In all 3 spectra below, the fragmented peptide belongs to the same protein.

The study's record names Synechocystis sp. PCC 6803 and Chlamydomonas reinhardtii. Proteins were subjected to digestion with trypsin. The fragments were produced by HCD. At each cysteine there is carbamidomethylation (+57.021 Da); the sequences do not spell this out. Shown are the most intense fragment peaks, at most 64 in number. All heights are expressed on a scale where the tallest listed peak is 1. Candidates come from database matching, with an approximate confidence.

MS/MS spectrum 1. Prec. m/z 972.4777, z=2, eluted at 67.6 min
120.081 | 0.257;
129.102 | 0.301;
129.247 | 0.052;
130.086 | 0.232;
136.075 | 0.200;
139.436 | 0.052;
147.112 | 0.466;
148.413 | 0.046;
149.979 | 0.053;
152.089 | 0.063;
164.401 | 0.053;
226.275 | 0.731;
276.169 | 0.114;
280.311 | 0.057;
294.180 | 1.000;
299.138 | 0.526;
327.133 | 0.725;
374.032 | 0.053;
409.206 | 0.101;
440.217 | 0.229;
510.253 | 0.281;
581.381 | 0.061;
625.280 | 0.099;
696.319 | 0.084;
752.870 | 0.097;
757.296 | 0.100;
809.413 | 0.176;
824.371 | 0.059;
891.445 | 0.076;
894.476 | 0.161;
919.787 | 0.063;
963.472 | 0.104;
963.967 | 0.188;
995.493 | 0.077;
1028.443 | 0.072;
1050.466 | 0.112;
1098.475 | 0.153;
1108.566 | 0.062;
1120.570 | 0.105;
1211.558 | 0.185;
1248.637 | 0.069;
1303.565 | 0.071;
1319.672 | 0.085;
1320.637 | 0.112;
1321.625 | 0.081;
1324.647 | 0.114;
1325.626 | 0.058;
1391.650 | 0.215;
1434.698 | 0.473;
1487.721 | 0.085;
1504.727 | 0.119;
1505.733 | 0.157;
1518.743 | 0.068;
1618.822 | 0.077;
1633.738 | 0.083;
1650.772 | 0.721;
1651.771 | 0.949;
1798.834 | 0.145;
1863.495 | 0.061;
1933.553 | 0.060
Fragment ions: 147.112 (y(1)) | 294.180 (y(2)) | 409.206 (y(3)) | 510.253 (y(4)) | 625.280 (y(5)) | 696.319 (y(6)) | 824.371 (y(7)) | 1050.466 (y(9)) | 1391.650 (y(12)) | 1504.727 (y(13)) | 752.870 (y(13)++) | 809.413 (y(14)++) | 327.133 (b(2)) | 440.217 (b(3)) | 894.476 (b(7)) | 1120.570 (b(9)) | 1248.637 (b(10)) | 1319.672 (b(11)) | 1434.698 (b(12)) | 1650.772 (b(14)) | 129.102 (y(1)-H2O) | 130.086 (y(1)-NH3) | 276.169 (y(2)-H2O) | 1487.721 (y(13)-NH3) | 1633.738 (b(14)-NH3) | 299.138 (a(2)) | 963.472 (precursor-H2O++) | 963.967 (precursor-NH3++) | 120.081 (Imm-F) | 136.075 (Imm-Y) | 1505.733 (y(13) isotope) | 1651.771 (b(14) isotope)
Sequence: YYLLANRPEQADTDFK (confidence 99%)

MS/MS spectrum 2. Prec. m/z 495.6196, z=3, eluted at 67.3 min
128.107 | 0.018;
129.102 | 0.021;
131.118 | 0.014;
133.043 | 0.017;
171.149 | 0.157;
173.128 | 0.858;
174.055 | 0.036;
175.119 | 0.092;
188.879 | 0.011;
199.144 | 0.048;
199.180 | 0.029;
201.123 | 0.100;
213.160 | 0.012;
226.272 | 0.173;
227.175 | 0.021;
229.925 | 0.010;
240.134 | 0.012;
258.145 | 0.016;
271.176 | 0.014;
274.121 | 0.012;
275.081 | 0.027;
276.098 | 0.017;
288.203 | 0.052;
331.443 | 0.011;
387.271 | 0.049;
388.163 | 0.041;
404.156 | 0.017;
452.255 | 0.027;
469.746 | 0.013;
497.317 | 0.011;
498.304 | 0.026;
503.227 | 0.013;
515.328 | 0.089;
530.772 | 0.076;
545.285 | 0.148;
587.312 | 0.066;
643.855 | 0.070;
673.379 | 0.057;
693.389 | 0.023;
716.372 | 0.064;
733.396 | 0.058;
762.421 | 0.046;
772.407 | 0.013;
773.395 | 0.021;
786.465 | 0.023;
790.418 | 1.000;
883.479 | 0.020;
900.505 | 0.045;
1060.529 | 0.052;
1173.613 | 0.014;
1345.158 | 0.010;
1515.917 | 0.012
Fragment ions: 175.119 (y(1)) | 545.285 (y(5)) | 673.379 (y(6)) | 786.465 (y(7)) | 900.505 (y(8)) | 1060.529 (y(9)) | 530.772 (y(9)++) | 1173.613 (y(10)) | 587.312 (y(10)++) | 643.855 (y(11)++) | 693.389 (y(12)++) | 199.144 (b(2)) | 883.479 (y(8)-NH3) | 171.149 (a(2)) | 240.134 (int PAA) | 274.121 (int AAM) | 388.163 (int LCN) | 133.043 (Imm-C(cam))
Sequence: VVLLCNLKPAAMR (confidence 99%)

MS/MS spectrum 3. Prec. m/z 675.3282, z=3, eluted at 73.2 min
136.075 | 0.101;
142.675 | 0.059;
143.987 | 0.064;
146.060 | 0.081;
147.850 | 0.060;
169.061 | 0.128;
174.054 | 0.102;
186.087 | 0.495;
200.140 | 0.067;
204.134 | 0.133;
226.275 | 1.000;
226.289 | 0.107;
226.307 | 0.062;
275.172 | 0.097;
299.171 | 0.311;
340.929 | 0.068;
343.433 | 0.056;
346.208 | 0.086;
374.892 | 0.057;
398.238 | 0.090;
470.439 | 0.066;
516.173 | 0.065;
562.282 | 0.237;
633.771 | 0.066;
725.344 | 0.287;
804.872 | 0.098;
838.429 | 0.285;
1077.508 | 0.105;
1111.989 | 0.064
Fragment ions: 204.134 (y(2)) | 275.172 (y(3)) | 346.208 (y(4)) | 562.282 (y(6)) | 725.344 (y(7)) | 838.429 (y(8)) | 186.087 (b(2)) | 299.171 (b(3)) | 398.238 (b(4)) | 804.872 (y(14)-H2O++) | 169.061 (b(2)-NH3) | 136.075 (Imm-Y)
Sequence: GQLVQQEM[+15.9949]QQLYSEAAGK (confidence 99%)

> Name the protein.
methionine--tRNA ligase (CHLRE_02g087950v5, A0A2K3E124, Chlamydomonas reinhardtii).

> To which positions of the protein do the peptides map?
GQLVQQEMQQLYSEAAGK (313-330), YYLLANRPEQADTDFK (555-570), VVLLCNLKPAAMR (870-882).

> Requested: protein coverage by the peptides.
Coverage by residue: 47 of 976 (5%).